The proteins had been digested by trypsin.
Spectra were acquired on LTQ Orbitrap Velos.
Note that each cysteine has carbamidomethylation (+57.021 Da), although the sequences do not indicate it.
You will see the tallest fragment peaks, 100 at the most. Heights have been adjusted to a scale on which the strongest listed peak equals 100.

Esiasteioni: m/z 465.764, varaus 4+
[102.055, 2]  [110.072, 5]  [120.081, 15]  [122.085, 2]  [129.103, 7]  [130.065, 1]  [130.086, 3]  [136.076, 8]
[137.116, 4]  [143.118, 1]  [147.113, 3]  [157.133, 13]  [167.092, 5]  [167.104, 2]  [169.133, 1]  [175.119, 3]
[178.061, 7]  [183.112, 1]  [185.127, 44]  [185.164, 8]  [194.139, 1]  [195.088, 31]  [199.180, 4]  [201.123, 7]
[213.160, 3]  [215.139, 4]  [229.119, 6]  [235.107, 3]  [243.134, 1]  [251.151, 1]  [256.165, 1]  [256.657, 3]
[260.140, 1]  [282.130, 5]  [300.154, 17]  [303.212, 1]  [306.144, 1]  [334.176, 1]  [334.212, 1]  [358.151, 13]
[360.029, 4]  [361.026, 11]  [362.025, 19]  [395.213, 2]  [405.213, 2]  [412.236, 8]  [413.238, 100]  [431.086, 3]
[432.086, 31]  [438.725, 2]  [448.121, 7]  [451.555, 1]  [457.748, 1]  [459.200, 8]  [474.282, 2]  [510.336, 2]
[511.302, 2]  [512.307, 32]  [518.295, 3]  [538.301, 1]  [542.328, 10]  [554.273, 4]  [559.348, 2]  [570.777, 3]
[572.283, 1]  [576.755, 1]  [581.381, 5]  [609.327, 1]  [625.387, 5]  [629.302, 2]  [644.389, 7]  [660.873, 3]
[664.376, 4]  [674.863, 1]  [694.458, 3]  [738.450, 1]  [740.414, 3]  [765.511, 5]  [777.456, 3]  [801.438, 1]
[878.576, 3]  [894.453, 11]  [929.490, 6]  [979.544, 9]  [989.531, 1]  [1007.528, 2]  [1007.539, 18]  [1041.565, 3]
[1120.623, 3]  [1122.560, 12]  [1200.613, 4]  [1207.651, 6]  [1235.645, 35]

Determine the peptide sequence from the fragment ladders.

The precursor m/z of 465.764 at charge 4+ translates to a neutral mass of 1859.027 Da.

y fragments, read from the C-terminus, starting with one water and one proton (19.018):
y1 185.127: +166.109 = R(+10.01)
y2 300.154: +115.027 = D
y3 413.238: +113.084 = L/I
y4 512.307: +99.069 = V
y5 625.387: +113.080 = L/I
y6 740.414: +115.027 = D
Mass difference, last y ion to MH+: 1119.62 = a gap (residues unknown)

b-ion ladder, read starting at the N-terminus, from a single proton (1.007):
b2 195.088: +194.081 = a gap consistent with G + H
b3 358.151: +163.063 = Y
b4 459.200: +101.049 = T
b5 572.283: +113.083 = L/I
b6 629.302: +57.019 = G
b8 894.453: +265.151 = a gap consistent with H + K
b9 1007.539: +113.086 = L/I
b10 1120.623: +113.084 = L/I
b11 1235.645: +115.022 = D

Putting the steps together: <194.081>YTLG<265.151>LLDLVLDR(+10.01). This is not a full sequence. Mass does not tell L from I, so L stands for either.

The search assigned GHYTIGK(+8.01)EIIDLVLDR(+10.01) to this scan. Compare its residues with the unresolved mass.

- GH: calculated 194.080, observed 194.081
- K(+8.01)E: calculated 265.152, observed 265.151
Calculated mass 1859.027 Da; observed 1859.027 Da.

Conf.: secure, 99%
Fragment matches: y1 at 185.127, y2 at 300.154, y3 at 413.238, y4 at 512.307, y4++ at 256.657, y5 at 625.387, y6 at 740.414, b2 at 195.088, b3 at 358.151, b4 at 459.200, b5 at 572.283, b6 at 629.302, b8 at 894.453, b9 at 1007.539, b10 at 1120.623, b11 at 1235.645, b12++ at 674.863, b5-H2O at 554.273, b8-H2O++ at 438.725, b9-H2O at 989.531, b11-H2O++ at 609.327, a2 at 167.092, a9 at 979.544, a11 at 1207.651, internal LV-CO at 185.164, internal GK(+8.01) at 194.139, internal ID-CO at 201.123, internal LV at 213.160, internal TI at 215.139, internal ID at 229.119, internal EI at 243.134, Imm-E at 102.055, Imm-H at 110.072, Imm-Y at 136.076